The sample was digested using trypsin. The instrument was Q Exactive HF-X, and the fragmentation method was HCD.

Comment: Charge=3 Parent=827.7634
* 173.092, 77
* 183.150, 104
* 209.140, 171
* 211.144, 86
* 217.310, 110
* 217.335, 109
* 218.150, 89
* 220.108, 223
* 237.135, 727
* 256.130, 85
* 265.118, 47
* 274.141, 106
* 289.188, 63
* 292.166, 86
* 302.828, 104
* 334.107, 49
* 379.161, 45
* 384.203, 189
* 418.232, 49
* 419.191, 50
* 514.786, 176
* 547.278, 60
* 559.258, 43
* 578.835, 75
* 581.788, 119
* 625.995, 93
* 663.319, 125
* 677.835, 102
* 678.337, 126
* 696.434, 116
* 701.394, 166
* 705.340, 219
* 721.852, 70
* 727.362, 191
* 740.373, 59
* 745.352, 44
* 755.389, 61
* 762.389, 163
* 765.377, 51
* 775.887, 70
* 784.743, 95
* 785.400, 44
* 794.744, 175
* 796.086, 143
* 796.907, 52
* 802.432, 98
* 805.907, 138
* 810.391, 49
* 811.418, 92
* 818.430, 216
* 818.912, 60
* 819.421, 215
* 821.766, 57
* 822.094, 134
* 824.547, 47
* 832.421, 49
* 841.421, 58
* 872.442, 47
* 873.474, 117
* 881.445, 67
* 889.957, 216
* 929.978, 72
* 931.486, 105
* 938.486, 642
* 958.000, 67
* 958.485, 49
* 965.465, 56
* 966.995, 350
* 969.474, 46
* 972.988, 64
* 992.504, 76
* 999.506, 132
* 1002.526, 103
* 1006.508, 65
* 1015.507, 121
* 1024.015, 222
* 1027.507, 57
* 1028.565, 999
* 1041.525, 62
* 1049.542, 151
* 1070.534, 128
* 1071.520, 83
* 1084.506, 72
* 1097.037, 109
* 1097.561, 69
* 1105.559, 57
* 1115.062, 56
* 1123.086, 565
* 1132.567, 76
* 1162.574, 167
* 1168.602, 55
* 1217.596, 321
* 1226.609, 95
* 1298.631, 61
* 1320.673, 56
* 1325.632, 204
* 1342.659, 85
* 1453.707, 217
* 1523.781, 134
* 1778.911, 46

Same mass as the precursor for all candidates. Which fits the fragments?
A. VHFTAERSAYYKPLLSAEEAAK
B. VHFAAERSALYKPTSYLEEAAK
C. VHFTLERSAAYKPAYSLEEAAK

VHFTAERSAYYKPLLSAEEAAK, option A. b and y ions matched: 26 for A, 13 for B and 11 for C.

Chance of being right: 99%
Fragment matches:
PL-CO internal: 183.15
a2+: 209.14
PL internal: 211.14
y2+: 218.15
b2+: 237.14
y5++: 274.14
y3+: 289.19
YK internal: 292.17
b3+: 384.20
y4+: 418.23
y10++: 514.79
y5+: 547.28
y11++: 578.84
b10++: 581.79
b11++: 663.32
y7+: 705.34
b12++: 727.36
b13++: 775.89
y21+++: 794.74
y8+: 818.43
precursor-H2O+++: 821.77
precursor-NH3+++: 822.09
b14++: 832.42
b7+: 841.42
b9+: 999.51
b18-NH3++: 1024.02
y10+: 1028.57
y19++: 1049.54
b19++: 1097.04
y20++: 1123.09
b20++: 1132.57
b10+: 1162.57
b11+: 1325.63
b12+: 1453.71
y16-H2O+: 1778.91
Apparently also in the isolation window: TATYNGPPASPSLSHEATPLSQTR (3+, m/z 828.41): b2+ 173.09, y6+ 701.39, y9+ 1002.53, y11+ 1226.61, y14+ 1523.78